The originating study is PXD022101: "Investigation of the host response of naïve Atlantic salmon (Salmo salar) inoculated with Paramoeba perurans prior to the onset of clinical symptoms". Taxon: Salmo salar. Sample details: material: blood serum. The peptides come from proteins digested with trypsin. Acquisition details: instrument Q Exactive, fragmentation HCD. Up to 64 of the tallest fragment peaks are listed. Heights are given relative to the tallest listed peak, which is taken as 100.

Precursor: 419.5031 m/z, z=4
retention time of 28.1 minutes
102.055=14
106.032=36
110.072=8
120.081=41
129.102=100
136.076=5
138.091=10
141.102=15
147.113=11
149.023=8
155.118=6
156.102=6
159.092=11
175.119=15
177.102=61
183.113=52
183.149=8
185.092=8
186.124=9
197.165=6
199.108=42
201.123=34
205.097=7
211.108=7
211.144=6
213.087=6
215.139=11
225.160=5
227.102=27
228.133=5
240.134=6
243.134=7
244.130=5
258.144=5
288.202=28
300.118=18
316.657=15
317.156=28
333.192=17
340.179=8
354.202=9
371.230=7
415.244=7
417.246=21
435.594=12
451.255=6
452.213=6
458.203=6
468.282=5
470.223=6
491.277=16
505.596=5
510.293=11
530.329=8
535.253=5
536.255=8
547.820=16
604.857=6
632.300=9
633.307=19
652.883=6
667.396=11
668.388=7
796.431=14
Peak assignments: 102.055 is E immonium, 110.072 is H immonium, 175.119 is y1, 225.160 is b2-NH3, 288.202 is y2, 354.202 is b3-NH3, 371.230 is b3, 415.244 is precursor-NH3++++, 417.246 is y3, 435.594 is y10+++, 451.255 is b4-NH3, 468.282 is b4, 491.277 is y7++, 530.329 is y4, 547.820 is y8++, 652.883 is y10++, 667.396 is y5, 796.431 is y6
Candidates, best first:
- KLEPLIK(+57.02)EHIELR	90%
Modified residues: carbamidomethylation on K7 | Formula: C76H131N21O21 | Monoisotopic mass: 1673.9828 Da | Backbone bonds with an ion: 10 of 12 | Residues the ladder does not order: K1-E3